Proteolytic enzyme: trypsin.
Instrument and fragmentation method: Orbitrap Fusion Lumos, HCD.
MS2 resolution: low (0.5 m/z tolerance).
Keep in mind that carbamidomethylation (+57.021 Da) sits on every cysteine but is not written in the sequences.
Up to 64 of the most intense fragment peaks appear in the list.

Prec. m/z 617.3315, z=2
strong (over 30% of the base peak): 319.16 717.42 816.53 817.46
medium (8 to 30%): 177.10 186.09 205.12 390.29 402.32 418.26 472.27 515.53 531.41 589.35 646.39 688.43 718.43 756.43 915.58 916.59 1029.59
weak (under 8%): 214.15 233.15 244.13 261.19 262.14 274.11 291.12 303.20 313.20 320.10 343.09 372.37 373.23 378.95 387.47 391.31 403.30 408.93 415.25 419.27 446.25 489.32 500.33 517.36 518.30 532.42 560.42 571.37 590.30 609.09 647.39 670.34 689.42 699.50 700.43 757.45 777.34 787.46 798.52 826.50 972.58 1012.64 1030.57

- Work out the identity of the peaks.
  a(2) 177.10
b(2) 205.12
a(3) 291.12
y(2) 303.20
b(3) 319.16
a(4) 390.29
y(3) 402.32
b(4) 418.26
b(4) iso1 419.27
a(5) 489.32
b(5)-NH3 500.33
y(9)^2 515.53
b(5) 517.36
y(4) 531.41
y(4) iso1 532.42
b(6)-NH3 571.37
y(5) 646.39
y(5) iso1 647.39
y(6)-H2O 699.50
y(6) 717.42
y(6) iso1 718.43
y(7)-H2O 798.52
y(7) 816.53
y(7) iso1 817.46
y(8) 915.58
y(8) iso1 916.59
y(9)-NH3 1012.64
y(9) 1029.59
y(9) iso1 1030.57

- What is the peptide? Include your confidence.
  1) GFNVVADEVRK, probability 99%

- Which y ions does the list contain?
  y2, y3, y4, y5, y6, y7, y8 and y9.

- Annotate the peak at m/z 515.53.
  Assignment for m/z 515.53: y(9)^2, i.e. the last 9 residues (NVVADEVRK), charge 2+.

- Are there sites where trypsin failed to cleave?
  1, on the C-terminal side of R10.

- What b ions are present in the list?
  b2, b3, b4 and b5.